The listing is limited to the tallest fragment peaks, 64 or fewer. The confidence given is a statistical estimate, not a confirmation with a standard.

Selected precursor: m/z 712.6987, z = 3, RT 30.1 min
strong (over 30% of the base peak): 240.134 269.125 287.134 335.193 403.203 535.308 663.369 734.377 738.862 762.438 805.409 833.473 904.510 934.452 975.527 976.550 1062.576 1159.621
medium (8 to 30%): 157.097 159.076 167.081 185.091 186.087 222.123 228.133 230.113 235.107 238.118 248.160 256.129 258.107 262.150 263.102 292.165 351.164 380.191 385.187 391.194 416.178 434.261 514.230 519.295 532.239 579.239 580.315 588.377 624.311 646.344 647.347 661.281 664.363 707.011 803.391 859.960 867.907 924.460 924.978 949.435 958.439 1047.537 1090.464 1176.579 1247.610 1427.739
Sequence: DFASC[Carbamidomethyl]HLAQAPNHVVVSRK
Probability: 60%
Precursor neutral mass: 2135.074 Da
Fragment assignments:
  235.107 a2
  263.102 b2
  416.178 b7++
  588.377 y5
  707.011 p-NH3+++

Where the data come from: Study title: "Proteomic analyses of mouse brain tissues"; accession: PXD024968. This sample is of Mus musculus origin. Proteins were subjected to digestion with trypsin. Mass spectrometer Q Exactive HF, fragmentation HCD.